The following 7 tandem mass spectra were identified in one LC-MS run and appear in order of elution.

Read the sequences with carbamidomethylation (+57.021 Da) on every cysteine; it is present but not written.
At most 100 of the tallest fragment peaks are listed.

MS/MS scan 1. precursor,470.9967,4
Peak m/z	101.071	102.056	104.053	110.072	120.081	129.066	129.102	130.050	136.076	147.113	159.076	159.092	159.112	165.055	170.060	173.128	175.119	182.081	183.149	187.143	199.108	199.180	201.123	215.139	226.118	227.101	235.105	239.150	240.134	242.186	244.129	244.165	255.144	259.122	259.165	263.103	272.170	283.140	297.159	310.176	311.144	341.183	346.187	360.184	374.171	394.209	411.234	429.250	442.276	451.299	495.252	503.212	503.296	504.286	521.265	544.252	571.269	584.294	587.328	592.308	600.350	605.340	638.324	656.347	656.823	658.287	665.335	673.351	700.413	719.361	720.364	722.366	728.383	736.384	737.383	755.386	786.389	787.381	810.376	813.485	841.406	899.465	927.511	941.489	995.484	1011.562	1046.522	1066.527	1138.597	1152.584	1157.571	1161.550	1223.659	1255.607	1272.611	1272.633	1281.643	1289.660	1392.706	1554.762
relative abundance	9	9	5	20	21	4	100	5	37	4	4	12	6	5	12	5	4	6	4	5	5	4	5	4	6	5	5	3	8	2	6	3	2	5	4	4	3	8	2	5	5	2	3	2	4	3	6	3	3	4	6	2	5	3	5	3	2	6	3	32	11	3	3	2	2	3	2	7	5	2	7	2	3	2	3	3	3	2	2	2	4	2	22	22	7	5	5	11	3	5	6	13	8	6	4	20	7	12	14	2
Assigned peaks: 182.081 y1 +Y; 310.176 y2 +K; 495.252 y4 +GQ; 592.308 y5 +P; 244.129 b2 +KD; 504.286 b4 +FL; 1011.562 b8; 1289.660 b10 +YD; 722.366 b12^2 +PG; 786.389 b13^2 +Q; 737.383 y12-NH3^2; 226.118 b2-H2O; 227.101 b2-NH3; 374.171 b3-NH3; 1272.633 b10-NH3; 1554.762 b13-NH3; 283.140 internal-PGQ; 411.234 internal-PGQK; 503.296 internal-FLKN; 544.252 internal-HKYD; 101.071 immonium Q; 110.072 immonium H; 120.081 immonium F; 136.076 immonium Y
Matches:
* KDFLKNHKYDPGQKY, secure
Formula: C87H129N23O24 | Cleavages seen: 8 of 14

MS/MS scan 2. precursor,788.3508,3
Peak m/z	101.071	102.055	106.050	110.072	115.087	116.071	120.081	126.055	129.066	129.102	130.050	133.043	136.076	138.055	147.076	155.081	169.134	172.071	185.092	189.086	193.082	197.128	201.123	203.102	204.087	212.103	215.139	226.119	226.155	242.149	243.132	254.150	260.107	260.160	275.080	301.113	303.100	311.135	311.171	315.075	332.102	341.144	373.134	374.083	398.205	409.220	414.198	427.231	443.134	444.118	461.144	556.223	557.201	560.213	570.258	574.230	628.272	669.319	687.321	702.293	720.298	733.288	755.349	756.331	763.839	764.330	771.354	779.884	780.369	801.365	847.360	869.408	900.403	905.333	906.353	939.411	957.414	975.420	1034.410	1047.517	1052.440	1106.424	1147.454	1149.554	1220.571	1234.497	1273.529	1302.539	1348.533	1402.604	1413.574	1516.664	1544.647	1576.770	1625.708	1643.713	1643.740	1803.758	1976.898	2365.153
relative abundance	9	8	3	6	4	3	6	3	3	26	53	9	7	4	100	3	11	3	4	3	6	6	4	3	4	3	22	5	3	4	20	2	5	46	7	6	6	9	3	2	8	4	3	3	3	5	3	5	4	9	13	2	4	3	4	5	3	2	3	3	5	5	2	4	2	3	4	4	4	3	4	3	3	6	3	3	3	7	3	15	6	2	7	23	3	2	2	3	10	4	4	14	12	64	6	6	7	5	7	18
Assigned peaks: 147.076 y1 +Q; 260.160 y2 +L; 720.298 y6; 1516.664 y15; 243.132 b2 +LE; 687.321 b7; 847.360 b8 +C; 975.420 b9 +Q; 1147.454 b11 +GD; 574.230 b11^2; 1234.497 b12 +S; 1348.533 b14 +GG; 1544.647 b16 +PV; 1643.740 b17 +V; 1803.758 b18 +C; 1052.440 b21^2 +NGE; 129.066 y1-H2O; 130.050 y1-NH3; 242.149 y2-H2O; 702.293 y6-H2O; 801.365 y7-H2O; 669.319 b7-H2O; 957.414 b9-H2O; 1273.529 b13-H2O; 763.839 b16-H2O^2; 764.330 b16-NH3^2; 1625.708 b17-H2O; 215.139 a2; 155.081 internal-GP; 169.134 internal-PV-CO; 172.071 internal-NG; 197.128 internal-PV; 212.103 internal-GGP; 254.150 internal-GPV; 260.107 internal-VC; 275.080 internal-CN; 301.113 internal-QGD; 311.171 internal-GGPV; 332.102 internal-CNG; 414.198 internal-NGEL; 461.144 internal-CQGD; 101.071 immonium Q; 102.055 immonium E; 133.043 immonium C(cam)
Matches:
* LEGGKDSCQGDSGGPVVCNGELQ, probable
Formula: C93H151N29O39S2 | Cleavages seen: 12 of 22

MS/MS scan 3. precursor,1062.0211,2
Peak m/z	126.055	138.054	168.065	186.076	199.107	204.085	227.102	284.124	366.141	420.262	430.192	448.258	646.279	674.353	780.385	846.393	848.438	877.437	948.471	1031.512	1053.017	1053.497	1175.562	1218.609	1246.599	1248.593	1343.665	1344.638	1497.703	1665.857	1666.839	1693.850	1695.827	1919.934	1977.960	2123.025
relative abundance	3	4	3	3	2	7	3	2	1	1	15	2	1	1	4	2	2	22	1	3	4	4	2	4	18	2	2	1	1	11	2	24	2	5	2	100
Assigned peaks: 430.192 y4; 780.385 y8; 877.437 y9 +P; 948.471 y10 +A; 646.279 b6; 846.393 b8 +SL; 1031.512 b10 +GK; 1175.562 b12 +GS; 1246.599 b13 +A; 1343.665 b14 +P; 1693.850 b18; 1919.934 b20 +PE; 1218.609 a13; 1665.857 a18; 1053.017 prec-H2O^2; 1053.497 prec-NH3^2; 2123.025 prec; 199.107 internal-PE-CO; 227.102 internal-PE; 284.124 internal-PEG
Matches:
* (ac)-SGESSRSLGKGSAPPGPVPEGQ, probable
Formula: C88H143N27O34 | Cleavages seen: 8 of 21

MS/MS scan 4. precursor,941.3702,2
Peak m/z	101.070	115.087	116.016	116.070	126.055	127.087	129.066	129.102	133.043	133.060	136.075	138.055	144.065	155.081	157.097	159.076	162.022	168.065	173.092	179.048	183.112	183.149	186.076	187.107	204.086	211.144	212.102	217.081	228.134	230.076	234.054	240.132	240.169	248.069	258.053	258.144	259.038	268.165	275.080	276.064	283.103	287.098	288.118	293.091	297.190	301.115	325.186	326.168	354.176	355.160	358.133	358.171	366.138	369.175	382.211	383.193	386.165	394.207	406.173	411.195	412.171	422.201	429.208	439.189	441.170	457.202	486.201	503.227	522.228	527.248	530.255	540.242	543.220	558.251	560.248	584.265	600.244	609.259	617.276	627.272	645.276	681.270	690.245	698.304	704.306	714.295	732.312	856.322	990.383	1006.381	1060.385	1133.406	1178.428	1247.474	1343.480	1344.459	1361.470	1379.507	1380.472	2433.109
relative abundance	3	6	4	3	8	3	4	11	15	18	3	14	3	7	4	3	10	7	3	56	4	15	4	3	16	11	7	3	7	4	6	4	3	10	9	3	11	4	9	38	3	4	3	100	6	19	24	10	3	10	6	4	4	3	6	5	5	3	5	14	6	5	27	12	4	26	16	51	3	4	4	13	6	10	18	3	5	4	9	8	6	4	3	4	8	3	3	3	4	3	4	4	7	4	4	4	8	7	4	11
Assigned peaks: 179.048 y1 +C; 293.091 y2 +N; 406.173 y3 +L; 503.227 y4 +P; 560.248 y5 +G; 617.276 y6 +G; 704.306 y7 +S; 990.383 y10 +NGD; 129.066 b2 +AG; 301.115 b4 +GD; 358.133 b5 +G; 457.202 b6 +V; 558.251 b7 +T; 645.276 b8 +S; 732.312 b9 +S; 1006.381 b11 +CN; 1178.428 b13 +GD; 1379.507 b16 +SGG; 275.080 y2-H2O; 276.064 y2-NH3; 486.201 y4-NH3; 543.220 y5-NH3; 600.244 y6-NH3; 1133.406 y11-NH3; 283.103 b4-H2O; 439.189 b6-H2O; 540.242 b7-H2O; 627.272 b8-H2O; 714.295 b9-H2O; 101.070 a2; 429.208 a6; 530.255 a7; 127.087 internal-GP-CO; 129.102 internal-GV-CO; 155.081 internal-GP; 157.097 internal-GV; 183.149 internal-PL-CO; 211.144 internal-PL; 212.102 internal-GGP; 228.134 internal-LN; 230.076 internal-GGD; 240.132 internal-GVT-H2O; 248.069 internal-SC; 258.144 internal-GVT; 268.165 internal-GPL; 287.098 internal-NGD; 325.186 internal-PLN; 133.043 immonium C(cam)
Matches:
* AGGDGVTSSCNGDSGGPLNC, secure
Formula: C70H112N24O33S2 | Cleavages seen: 16 of 19

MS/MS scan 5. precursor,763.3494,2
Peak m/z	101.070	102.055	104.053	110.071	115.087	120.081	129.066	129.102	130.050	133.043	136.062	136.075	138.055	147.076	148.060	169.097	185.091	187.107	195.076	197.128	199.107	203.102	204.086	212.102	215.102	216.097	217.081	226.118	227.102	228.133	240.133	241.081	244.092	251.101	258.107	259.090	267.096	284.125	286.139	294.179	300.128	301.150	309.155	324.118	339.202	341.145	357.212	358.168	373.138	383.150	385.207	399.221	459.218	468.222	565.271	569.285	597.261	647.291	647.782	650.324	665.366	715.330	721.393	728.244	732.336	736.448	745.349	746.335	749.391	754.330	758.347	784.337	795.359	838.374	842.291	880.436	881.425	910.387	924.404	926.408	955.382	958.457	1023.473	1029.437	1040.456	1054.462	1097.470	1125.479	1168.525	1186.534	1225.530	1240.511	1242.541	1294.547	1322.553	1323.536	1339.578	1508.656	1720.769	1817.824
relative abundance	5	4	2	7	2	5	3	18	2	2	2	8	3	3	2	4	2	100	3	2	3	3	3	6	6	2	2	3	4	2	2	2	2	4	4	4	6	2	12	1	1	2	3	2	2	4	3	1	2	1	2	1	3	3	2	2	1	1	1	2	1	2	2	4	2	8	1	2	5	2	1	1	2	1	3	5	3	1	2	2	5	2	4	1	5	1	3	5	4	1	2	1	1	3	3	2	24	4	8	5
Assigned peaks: 187.107 y2 +PA; 301.150 y3 +N; 358.168 y4 +G; 215.102 b2 +VD; 286.139 b3 +A; 385.207 b4 +V; 749.391 b7 +INH; 880.436 b8 +M; 1040.456 b9 +C; 1097.470 b10 +G; 1168.525 b11 +A; 1225.530 b12 +G; 1339.578 b13 +N; 169.097 y2-H2O; 284.125 y3-NH3; 341.145 y4-NH3; 1294.547 y13-NH3; 647.782 y13-NH3^2; 1322.553 b13-NH3; 357.212 a4; 721.393 a7; 754.330 prec-H2O^2; 101.070 internal-GA-CO; 129.066 internal-GA; 212.102 internal-NP; 228.133 internal-IN; 300.128 internal-GAGN; 383.150 internal-NHM; 399.221 internal-DAVI; 104.053 immonium M; 110.071 immonium H; 133.043 immonium C(cam)
Matches:
* VDAVINHMCGAGNPA, secure
Formula: C62H100N20O21S2 | Cleavages seen: 10 of 14

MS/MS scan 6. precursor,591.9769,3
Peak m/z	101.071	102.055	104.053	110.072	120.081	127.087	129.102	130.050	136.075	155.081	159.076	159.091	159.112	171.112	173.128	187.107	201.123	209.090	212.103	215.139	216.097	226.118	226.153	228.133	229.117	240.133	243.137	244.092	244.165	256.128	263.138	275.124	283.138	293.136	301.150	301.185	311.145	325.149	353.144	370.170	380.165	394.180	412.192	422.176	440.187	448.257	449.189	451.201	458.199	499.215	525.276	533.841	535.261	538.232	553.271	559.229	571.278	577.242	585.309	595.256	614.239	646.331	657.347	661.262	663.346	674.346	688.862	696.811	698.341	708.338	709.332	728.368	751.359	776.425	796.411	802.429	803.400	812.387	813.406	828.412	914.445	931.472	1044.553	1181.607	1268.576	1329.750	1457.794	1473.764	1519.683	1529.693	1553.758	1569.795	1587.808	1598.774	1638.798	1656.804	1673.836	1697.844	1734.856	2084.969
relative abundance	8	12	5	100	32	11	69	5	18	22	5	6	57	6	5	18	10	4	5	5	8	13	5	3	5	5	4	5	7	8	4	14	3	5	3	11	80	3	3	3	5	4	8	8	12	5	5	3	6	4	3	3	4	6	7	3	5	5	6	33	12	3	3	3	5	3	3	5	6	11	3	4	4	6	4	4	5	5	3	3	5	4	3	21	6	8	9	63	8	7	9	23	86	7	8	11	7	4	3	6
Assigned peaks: 244.165 y2 +PK; 301.185 y3 +G; 448.257 y4 +F; 663.346 y6 +NT; 776.425 y7 +L; 688.862 y12^2; 1473.764 y13 +P; 1587.808 y14 +N; 187.107 b2 +SV; 301.150 b3 +N; 129.102 y1-H2O; 226.153 y2-H2O; 1569.795 y14-H2O; 283.138 b3-H2O; 728.368 b13-H2O^2; 159.112 a2; 698.341 internal-PTRVED; 102.055 immonium E; 120.081 immonium F
Matches:
* SVNPTRVEDLNTFGPK, secure
Formula: C77H124N22O26 | Cleavages seen: 8 of 15

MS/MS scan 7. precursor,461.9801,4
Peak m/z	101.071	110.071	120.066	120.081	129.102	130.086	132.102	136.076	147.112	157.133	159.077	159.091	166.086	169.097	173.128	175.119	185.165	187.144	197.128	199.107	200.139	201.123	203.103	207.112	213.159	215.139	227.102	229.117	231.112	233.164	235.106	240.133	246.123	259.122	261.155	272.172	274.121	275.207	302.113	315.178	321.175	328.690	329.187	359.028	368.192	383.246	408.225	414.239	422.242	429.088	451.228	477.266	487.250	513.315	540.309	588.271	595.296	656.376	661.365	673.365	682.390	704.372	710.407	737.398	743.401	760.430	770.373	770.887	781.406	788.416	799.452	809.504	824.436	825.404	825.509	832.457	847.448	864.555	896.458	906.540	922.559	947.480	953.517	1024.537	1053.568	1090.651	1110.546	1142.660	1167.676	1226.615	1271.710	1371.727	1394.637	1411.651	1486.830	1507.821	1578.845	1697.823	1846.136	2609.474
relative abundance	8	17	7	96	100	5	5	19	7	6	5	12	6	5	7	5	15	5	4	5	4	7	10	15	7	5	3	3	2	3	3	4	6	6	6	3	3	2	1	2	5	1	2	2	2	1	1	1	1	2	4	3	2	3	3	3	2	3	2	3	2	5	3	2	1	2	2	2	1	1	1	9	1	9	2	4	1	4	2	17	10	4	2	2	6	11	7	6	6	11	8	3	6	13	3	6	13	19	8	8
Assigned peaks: 147.112 y1 +K; 275.207 y2 +K; 704.372 y5 +NEW; 832.457 y6 +K; 947.480 y7 +D; 1110.546 y8 +Y; 1411.651 y10 +WD; 770.373 y11^2 +K; 1697.823 y13 +SA; 235.106 b2 +FS; 129.102 y1-H2O; 130.086 y1-NH3; 408.225 y6-NH3^2; 1394.637 y10-NH3; 207.112 a2; 120.081 immonium F; 136.076 immonium Y; 159.091 immonium W
Matches:
* FSAKWDYDKNEWKK, secure
Formula: C87H121N21O24 | Cleavages seen: 10 of 13

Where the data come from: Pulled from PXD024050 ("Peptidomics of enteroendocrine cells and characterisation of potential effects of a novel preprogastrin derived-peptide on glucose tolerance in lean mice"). Taxonomy: Mus musculus. FACS-sorted cells or tissue homogenised in 6 M guanidine HCl, 80% acetonitrile precipitation, HLB µElution SPE, reduction and alkylation; nano-flow LC-MS/MS on Q Exactive Plus, data-dependent acquisition, PEAKS identification. The experiment did not involve protease digestion of the sample.